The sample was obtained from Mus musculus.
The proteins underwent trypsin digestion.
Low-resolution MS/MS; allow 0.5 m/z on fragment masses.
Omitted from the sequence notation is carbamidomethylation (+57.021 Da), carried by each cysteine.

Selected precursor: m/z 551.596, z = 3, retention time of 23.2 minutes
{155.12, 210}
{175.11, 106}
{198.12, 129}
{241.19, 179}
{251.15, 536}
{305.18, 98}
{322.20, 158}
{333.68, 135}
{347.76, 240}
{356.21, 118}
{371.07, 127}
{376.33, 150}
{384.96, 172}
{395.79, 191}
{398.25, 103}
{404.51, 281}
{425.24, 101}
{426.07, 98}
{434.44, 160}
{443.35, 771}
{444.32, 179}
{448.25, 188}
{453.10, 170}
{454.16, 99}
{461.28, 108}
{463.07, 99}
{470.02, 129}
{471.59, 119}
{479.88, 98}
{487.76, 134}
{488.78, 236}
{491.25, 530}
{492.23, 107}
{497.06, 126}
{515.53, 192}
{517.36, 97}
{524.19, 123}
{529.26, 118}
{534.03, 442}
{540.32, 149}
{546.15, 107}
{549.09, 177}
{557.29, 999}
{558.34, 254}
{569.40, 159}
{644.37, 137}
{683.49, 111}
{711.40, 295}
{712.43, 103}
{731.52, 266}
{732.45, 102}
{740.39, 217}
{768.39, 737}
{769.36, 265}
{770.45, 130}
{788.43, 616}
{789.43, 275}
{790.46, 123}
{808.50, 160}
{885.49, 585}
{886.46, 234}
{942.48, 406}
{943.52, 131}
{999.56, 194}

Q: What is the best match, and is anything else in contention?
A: NRDGNPGGPGSERGPSV
Conf.: 99%

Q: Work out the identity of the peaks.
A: 644.37 y6, 731.52 y7, 788.43 y8, 885.49 y9, 942.48 y10, 999.56 y11, 549.09 y12++, 557.29 b5, 711.40 b7, 356.21 b7++, 384.96 b8++, 491.25 y11-H2O++, 425.24 b4-H2O, 529.26 a5, 443.35 y9++ or b4, 768.39 b8 or b16++, 558.34 b5 13C, 712.43 b7 13C, 732.45 y7 13C, 789.43 y8 13C, 886.46 y9 13C, 943.52 y10 13C

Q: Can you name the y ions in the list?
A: y6, y7, y8, y9, y10, y11 and y12.

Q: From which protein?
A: U5 small nuclear ribonucleoprotein TSSC4 (Tssc4, Q9JHE7), residues 301 to 317.

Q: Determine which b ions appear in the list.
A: b5, b7 and b8.

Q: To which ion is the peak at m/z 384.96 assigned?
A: m/z 384.96 is b8++: the first 8 residues (NRDGNPGG), charge 2+.